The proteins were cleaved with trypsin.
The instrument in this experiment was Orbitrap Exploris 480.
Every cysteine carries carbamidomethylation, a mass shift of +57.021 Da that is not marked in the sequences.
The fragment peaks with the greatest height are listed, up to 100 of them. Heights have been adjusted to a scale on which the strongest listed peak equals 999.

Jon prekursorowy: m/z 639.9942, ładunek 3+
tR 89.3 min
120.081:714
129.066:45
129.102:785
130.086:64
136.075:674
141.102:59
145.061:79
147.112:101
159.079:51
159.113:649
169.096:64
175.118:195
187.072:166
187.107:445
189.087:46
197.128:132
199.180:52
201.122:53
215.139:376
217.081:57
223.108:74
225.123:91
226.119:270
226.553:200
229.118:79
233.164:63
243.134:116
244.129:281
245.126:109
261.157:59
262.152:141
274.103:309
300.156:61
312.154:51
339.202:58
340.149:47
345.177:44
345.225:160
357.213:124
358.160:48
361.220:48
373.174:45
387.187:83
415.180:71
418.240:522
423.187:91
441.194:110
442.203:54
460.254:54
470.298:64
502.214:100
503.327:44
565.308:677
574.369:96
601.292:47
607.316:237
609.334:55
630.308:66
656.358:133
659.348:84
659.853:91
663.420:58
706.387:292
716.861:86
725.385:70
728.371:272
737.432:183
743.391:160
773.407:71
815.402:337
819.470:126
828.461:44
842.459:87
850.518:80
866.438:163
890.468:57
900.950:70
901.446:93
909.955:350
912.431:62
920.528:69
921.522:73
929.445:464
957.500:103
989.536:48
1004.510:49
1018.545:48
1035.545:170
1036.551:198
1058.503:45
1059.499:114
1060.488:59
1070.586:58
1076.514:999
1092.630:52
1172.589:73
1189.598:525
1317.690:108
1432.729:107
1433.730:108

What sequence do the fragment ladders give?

At charge 3+, a precursor m/z of 639.9942 gives a neutral mass of 1916.961 Da.

y series (read from the C-terminus; start 19.018, water plus a proton):
y1 175.118: +156.100 = R
y2 262.152: +87.034 = S
y3 361.220: +99.068 = V
y4 418.240: +57.020 = G
y5 565.308: +147.068 = F
y6 728.371: +163.063 = Y
y7 815.402: +87.031 = S
y8 929.445: +114.043 = N
y9 1076.514: +147.069 = F
y10 1189.598: +113.084 = L/I
y11 1317.690: +128.092 = K
y12 1432.729: +115.039 = D
From the final y ion to the full peptide (MH+): 485.24 = an unresolved gap

Reading from the N-terminal end, the b series starts at a proton (1.007):
b2 187.107: +186.100 = a gap, perhaps S + V
b3 244.129: +57.022 = G
b4 373.174: +129.045 = E
b 842.459: +469.285 = an unresolved gap
b 989.536: +147.077 = F

The complement of y 1432.729 lies 113.07 from b 373.174: L/I

These steps get as far as <186.100>GELDKLFNSYFGVSR, leaving the gaps open. I and L are not distinguished.

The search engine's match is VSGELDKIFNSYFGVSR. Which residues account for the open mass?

Gap 186.100 -> VS (186.100)
Whole peptide: calculated 1916.963 Da, measured 1916.961.

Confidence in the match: very high
Interpreted peaks: 120.081 -> imm F, 136.075 -> imm Y, 145.061 -> SG internal, 159.113 -> a2, 169.096 -> b2-18, 175.118 -> y1, 187.072 -> GE internal, 187.107 -> b2, 201.122 -> LD-28 internal, 215.139 -> EL-28 internal, 225.123 -> EL-18 internal, 226.119 -> b3-18, 229.118 -> LD internal, 233.164 -> IF-28 internal, 243.134 -> EL internal, 244.129 -> b3, 245.126 -> y2-17, 261.157 -> IF internal, 262.152 -> y2, 274.103 -> SGE internal, 300.156 -> GEL internal, 340.149 -> ELD-18 internal, 345.177 -> a4, 358.160 -> ELD internal, 361.220 -> y3, 373.174 -> b4, 387.187 -> SGEL internal, 415.180 -> GELD internal, 418.240 -> y4, 565.308 -> y5, 659.348 -> y11^2, 659.853 -> y11^2 13C, 716.861 -> y12^2, 728.371 -> y6, 773.407 -> y13^2, 815.402 -> y7, 842.459 -> b8, 866.438 -> y15^2, 900.950 -> y16-18^2, 901.446 -> y16-17^2, 909.955 -> y16^2, 912.431 -> y8-17, 929.445 -> y8, 989.536 -> b9, 1058.503 -> y9-18, 1059.499 -> y9-17, 1076.514 -> y9, 1172.589 -> b11-18, 1189.598 -> y10, 1317.690 -> y11, 1432.729 -> y12, 1433.730 -> y12 13C
Apparently also in the isolation window: KVEICVVELLYASLRK/3 at m/z 640.70, with 147.112 -> y1, 357.213 -> b3, 470.298 -> b4, 503.327 -> y4, 574.369 -> y5, 737.432 -> y6, 828.461 -> b7, 850.518 -> y7, 957.500 -> b8, 1070.586 -> b9